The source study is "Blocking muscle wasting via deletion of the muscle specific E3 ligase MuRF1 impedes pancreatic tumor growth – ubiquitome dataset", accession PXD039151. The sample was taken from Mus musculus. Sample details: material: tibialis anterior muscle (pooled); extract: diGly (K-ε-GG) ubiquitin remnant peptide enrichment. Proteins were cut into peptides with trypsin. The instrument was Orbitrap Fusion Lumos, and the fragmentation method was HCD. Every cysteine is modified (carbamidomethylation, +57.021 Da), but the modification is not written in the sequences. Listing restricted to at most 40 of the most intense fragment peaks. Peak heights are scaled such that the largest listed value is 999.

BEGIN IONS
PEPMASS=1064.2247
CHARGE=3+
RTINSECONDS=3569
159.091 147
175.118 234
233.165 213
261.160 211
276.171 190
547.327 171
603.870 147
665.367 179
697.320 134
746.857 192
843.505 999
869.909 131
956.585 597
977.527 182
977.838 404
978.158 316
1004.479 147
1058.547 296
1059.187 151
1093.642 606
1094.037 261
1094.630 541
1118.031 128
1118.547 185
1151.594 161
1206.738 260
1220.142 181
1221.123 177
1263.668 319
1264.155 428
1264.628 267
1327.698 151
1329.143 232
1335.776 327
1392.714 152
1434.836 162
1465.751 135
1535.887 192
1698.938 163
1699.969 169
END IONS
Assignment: FIFKESHDSTSNVYTVELHIGKVVLGDR, 0.99
Modified residues: none
Chemical formula: C144H224N38O44
Calculated monoisotopic mass: 3189.6459 Da
Precursor error: +2.0 ppm
Cleavages seen: 15 of 27
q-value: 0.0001
Species: Mus musculus
Precursor neutral mass: 3189.652 Da
Peak annotations: y8 = 843.505, y10 = 1093.642, y9 = 956.585, y12 = 1335.776, y23 2+ = 1263.668, prec-NH3 3+ = 1058.547, y11 = 1206.738, y1 = 175.118, a2 = 233.165, b2 = 261.160, y14 = 1535.887, b13 2+ = 746.857, int. FK = 276.171, y22 2+ = 1220.142, b5 = 665.367, y10 2+ = 547.327, y15 = 1698.938, y13 = 1434.836, y21 2+ = 1151.594, y11 2+ = 603.870, b8 = 1004.479, y26 2+ = 1465.751, b12 2+ = 697.320, b15-H2O 2+ = 869.909, b19 2+ = 1118.031